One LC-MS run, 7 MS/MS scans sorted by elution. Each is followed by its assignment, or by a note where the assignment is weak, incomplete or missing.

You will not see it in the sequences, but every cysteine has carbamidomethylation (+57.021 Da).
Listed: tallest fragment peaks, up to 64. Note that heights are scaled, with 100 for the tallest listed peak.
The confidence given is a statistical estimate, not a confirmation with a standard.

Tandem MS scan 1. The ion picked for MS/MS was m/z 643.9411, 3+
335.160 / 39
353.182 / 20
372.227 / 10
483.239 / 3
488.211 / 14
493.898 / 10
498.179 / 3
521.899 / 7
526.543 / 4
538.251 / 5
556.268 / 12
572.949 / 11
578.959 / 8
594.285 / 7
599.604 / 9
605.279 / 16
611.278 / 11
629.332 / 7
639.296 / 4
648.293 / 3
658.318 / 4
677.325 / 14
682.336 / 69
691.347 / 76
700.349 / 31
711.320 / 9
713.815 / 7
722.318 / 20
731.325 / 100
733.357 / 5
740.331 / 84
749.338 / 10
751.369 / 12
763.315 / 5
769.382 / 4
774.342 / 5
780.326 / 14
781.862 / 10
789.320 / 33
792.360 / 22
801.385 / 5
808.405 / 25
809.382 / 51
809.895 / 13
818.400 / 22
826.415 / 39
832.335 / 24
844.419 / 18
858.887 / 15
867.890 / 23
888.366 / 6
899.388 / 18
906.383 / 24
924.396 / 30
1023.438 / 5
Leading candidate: PGPTPSGTNVGSS[Phospho]GRS[Phospho]PSK - low, 40% or PGPTPSGTNVGS[Phospho]SGRS[Phospho]PSK - very low, 20% or PGPTPSGTNVGSSGRS[Phospho]PS[Phospho]K - very low, 15% or PGPTPSGTNVGSS[Phospho]GRSPS[Phospho]K - very low, 10%
The doubt is over which residue is modified.
Explained peaks for the first candidate: 740.331: y15-H3PO4++ | 809.382: b9 | 789.320: y15++ | 924.396: y9-H3PO4 | 867.890: y18-H3PO4++ | 792.360: b9-NH3 | 353.182: b4 | 677.325: b8-H2O | 780.326: y7-H3PO4 | 556.268: PSGTNV internal | 611.278: precursor-H3PO4+++ | 711.320: y6 | 594.285: b7 | 888.366: y17++ | 648.293: y13-H3PO4++

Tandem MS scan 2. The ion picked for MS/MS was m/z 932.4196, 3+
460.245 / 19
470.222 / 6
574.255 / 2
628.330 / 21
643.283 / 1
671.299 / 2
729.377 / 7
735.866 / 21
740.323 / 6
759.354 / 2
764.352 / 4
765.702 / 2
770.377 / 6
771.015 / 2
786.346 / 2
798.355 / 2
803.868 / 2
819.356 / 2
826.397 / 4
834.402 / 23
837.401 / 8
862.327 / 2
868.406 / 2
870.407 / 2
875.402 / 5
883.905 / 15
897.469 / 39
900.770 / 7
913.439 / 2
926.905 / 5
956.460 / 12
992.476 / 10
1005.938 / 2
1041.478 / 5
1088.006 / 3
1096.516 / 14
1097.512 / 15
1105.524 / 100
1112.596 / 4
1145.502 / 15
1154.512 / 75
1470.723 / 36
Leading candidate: TSPTTPEASATNS[Phospho]PCTSKPATPAPSEK - fairly high, 90%
Explained peaks: 1105.524: y22-H3PO4++ | 1154.512: y22++ | 897.469: y9 | 1470.723: y14 | 735.866: y14++ | 628.330: y6 | 460.245: y4 | 1145.502: y22-H2O++ | 992.476: y20-H3PO4++ | 729.377: y7 | 470.222: b5-H2O | 770.377: y15-H3PO4++ | 926.905: y17++ | 1112.596: y11 | 913.439: y18-H3PO4++ | 1005.938: y19++ | 819.356: y15++

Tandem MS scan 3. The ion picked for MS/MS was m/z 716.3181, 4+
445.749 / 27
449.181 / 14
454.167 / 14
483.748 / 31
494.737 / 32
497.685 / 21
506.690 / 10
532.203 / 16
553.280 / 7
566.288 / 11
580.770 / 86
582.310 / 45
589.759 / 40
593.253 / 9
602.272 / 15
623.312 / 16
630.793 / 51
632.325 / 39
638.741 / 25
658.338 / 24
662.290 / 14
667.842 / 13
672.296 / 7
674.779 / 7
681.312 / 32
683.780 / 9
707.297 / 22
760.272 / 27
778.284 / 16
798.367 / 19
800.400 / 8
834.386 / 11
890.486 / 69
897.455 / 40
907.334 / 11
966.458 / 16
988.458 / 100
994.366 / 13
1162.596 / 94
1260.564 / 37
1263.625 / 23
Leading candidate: RHS[Phospho]SETFSSTTTVTPVS[Phospho]PSFAHNPK - low, 45% or RHSS[Phospho]ETFSSTTTVTPVS[Phospho]PSFAHNPK - low, 40% or something else - very low, 15%
The doubt is over which residue is modified.
Explained peaks for the first candidate: 1162.596: y11-H3PO4 | 630.793: y11++ | 897.455: y8 | 632.325: y12-H3PO4++ | 1260.564: y11 | 681.312: y12++ | 483.748: y9-H3PO4++ | 760.272: b6-H2O | 1263.625: y12-H3PO4 | 497.685: b8-H2O++ | 778.284: b6 | 966.458: y9-H3PO4 | 602.272: b11-H3PO4++ | 454.167: b7-H2O++ | 994.366: b8-H2O | 907.334: b7-H2O | 506.690: b8++ | 800.400: y7 | 672.296: y12-H2O++

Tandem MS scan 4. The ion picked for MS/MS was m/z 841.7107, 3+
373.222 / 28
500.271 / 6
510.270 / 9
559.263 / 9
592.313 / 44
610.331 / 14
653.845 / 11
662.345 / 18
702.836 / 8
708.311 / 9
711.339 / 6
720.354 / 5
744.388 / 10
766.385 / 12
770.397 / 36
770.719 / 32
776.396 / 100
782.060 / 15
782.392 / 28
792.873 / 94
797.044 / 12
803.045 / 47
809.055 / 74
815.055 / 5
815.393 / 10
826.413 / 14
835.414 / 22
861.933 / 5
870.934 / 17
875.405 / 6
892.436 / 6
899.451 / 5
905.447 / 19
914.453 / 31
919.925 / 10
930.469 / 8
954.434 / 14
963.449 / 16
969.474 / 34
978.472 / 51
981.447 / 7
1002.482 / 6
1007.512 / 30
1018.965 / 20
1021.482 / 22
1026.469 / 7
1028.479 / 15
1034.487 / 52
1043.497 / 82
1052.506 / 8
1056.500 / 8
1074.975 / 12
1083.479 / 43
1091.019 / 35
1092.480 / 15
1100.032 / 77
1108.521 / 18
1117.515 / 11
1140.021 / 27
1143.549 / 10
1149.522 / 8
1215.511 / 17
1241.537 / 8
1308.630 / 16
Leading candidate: KLEESASFESLSPS[Phospho]SRPAS[Phospho]PTR - low, 50% or KLEESASFESLSPSS[Phospho]RPAS[Phospho]PTR - very low, 35% or something else - very low, 15%
The doubt is over which residue is modified.
Explained peaks for the first candidate: 809.055: precursor-H3PO4+++ | 373.222: y3 | 1021.482: b9 | 1108.521: b10 | 1215.511: y10 | 963.449: y18-H3PO4++ | 1308.630: b12 | 1092.480: y20-H3PO4++ | 610.331: y6-H3PO4 | 1117.515: y10-H3PO4 | 919.925: y17-H3PO4++ | 708.311: y6 | 559.263: y10-H3PO4++ | 702.836: y13-H3PO4++ | 500.271: b4 | 892.436: b8 | 875.405: b8-NH3

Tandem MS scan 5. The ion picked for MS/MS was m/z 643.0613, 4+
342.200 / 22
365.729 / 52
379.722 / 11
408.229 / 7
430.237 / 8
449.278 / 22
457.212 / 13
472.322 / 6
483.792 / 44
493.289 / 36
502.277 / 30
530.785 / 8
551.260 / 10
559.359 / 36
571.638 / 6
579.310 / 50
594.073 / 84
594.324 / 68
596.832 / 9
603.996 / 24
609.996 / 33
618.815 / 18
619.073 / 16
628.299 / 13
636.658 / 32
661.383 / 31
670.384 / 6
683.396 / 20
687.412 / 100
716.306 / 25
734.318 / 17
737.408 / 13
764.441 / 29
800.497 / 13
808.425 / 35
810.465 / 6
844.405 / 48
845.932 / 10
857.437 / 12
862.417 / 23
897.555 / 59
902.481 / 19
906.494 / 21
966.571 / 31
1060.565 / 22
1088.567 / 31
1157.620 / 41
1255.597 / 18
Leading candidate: RPAPAVS[Phospho]PGSWKPGPPGS[Phospho]PRPWK - high, 99%
Explained peaks: 579.310: y11-H3PO4++ | 1157.620: y11-H3PO4 | 493.289: b5 | 808.425: y15-H3PO4++ | 1088.567: b11-H3PO4 | 661.383: b7-H3PO4 | 502.277: y9-H3PO4++ | 342.200: y5++ | 1060.565: y10-H3PO4 | 906.494: y8-H3PO4 | 683.396: y5 | 902.481: b10-H3PO4 | 1255.597: y11 | 457.212: b9++ | 628.299: y11++ | 379.722: b8-H3PO4++ | 551.260: y9++ | 530.785: y10-H3PO4++ | 430.237: y3 | 408.229: b9-H3PO4++

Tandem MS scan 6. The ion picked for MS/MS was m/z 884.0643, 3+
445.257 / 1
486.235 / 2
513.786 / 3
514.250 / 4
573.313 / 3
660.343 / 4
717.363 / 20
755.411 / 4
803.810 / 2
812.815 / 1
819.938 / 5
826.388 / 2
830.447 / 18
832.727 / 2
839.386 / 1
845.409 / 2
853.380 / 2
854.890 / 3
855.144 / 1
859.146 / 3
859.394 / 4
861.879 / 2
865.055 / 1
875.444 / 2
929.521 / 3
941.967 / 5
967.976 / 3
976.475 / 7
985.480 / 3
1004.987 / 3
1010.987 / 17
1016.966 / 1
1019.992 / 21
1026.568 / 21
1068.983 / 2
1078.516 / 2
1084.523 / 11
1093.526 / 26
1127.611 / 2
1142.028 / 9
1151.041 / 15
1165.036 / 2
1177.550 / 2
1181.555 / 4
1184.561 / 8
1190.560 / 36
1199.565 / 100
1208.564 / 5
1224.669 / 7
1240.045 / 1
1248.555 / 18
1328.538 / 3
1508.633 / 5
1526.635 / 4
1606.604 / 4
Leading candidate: GPPDFSS[Phospho]DEEREPTPVLGSGAAAAGR - low, 55% or GPPDFS[Phospho]SDEEREPTPVLGSGAAAAGR - low, 40%
The doubt is over which residue is modified.
Explained peaks for the first candidate: 1199.565: y24-H3PO4++ | 1093.526: y22-H3PO4++ | 1026.568: y12 | 1019.992: y21-H3PO4++ | 717.363: y9 | 830.447: y10 | 1248.555: y24++ | 1151.041: y23-H3PO4++ | 1224.669: y14 | 976.475: y20-H3PO4++ | 819.938: y17++ | 941.967: y19++ | 1526.635: b14-H3PO4 | 755.411: y16++ | 660.343: y8 | 1606.604: b14-H2O | 573.313: y7 | 513.786: y12++ | 1328.538: b12-H3PO4 | 929.521: y11 | 803.810: b14-H2O++ | 875.444: y18-H2O++ | 861.879: b16-H3PO4++ | 1127.611: y13 | 1068.983: y21++ | 1016.966: y20-NH3++ | 865.055: y25+++ | 445.257: y5 | 1240.045: y24-NH3++ | 812.815: b14++

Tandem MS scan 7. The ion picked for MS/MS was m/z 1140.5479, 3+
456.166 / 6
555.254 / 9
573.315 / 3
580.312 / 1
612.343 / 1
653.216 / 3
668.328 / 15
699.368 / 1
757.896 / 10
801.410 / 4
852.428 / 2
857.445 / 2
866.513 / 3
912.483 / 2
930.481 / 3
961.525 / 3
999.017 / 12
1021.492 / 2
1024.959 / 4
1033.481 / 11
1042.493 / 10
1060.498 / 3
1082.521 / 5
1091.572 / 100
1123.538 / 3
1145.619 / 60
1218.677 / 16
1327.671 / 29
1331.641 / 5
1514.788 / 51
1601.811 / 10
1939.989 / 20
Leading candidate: S[Phospho]QEEVLPSSTTPSPGGALSPSGQPSSSATEVVLR - low, 60% or something else - low, 40%
Explained peaks: 1145.619: y11 | 1514.788: y15 | 1327.671: y28++ | 668.328: b6-H3PO4 | 999.017: y21++ | 757.896: y15++ | 1601.811: y16 | 456.166: b4-H3PO4 | 801.410: y16++ | 573.315: y11++ | 653.216: b5 | 961.525: y9

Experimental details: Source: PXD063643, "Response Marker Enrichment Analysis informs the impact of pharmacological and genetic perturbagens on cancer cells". The specimen is from Homo sapiens. This study builds and validates an enrichment method, Response Marker Enrichment Analysis, for inferring the effects of drugs on cancer cells from proteomics data. In this phosphoproteomics set, three acute myeloid leukaemia cell lines (P31/FUJ, MV4-11, HL-60) were treated with cytarabine for 2, 6 or 24 hours or left as controls, in triplicate, to build compound activity marker signatures. Experimental condition: strain: P31/FUJ; material: acute myeloid leukaemia cell line cells; health: acute myeloid leukaemia; extract: phosphopeptide enrichment (TiO2). The peptides result from digestion with trypsin. The mass spectrometer was Q Exactive.